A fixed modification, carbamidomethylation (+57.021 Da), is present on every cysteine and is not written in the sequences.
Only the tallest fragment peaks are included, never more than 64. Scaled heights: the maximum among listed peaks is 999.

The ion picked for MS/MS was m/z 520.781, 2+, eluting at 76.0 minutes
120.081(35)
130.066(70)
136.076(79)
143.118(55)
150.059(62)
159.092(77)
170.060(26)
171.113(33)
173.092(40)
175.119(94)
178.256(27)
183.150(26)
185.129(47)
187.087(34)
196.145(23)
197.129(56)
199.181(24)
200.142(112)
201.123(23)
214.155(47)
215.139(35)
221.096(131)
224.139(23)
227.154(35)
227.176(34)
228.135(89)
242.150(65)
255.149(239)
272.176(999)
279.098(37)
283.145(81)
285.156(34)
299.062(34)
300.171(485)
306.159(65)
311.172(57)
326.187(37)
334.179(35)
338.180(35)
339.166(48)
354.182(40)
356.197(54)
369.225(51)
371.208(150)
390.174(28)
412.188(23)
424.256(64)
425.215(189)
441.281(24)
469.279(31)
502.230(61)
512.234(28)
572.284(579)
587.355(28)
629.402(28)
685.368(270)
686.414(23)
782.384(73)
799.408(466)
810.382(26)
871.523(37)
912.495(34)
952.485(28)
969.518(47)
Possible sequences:
* AGLNLFSYR, probability 99%
Modifications: none; Chemical formula: C48H73N13O13; Share of listed intensity explained: 38%; Bond coverage: 8 of 8; Measured neutral mass: 1039.547 Da; Order not fixed by the main ion series: none
Peak assignments: [(175.119, "y1"), (338.180, "y2"), (425.215, "y3"), (572.284, "y4"), (685.368, "y5"), (799.408, "y6"), (912.495, "y7"), (969.518, "y8"), (242.150, "b3"), (356.197, "b4"), (469.279, "b5"), (334.179, "y5-H2O 2+"), (782.384, "y6-NH3"), (952.485, "y8-NH3"), (224.139, "b3-H2O"), (339.166, "b4-NH3"), (214.155, "a3"), (441.281, "a5"), (285.156, "internal-GLN"), (120.081, "F immonium"), (136.076, "Y immonium")]

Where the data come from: In terms of species, the sample is from Moorella thermoacetica ATCC 39073. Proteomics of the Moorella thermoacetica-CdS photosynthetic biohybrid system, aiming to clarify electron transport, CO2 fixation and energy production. Conditions of this sample: strain: ATCC 39073. The proteins were cleaved with trypsin. The peptide ions were fragmented by HCD; the mass spectrometer was Orbitrap Fusion Lumos.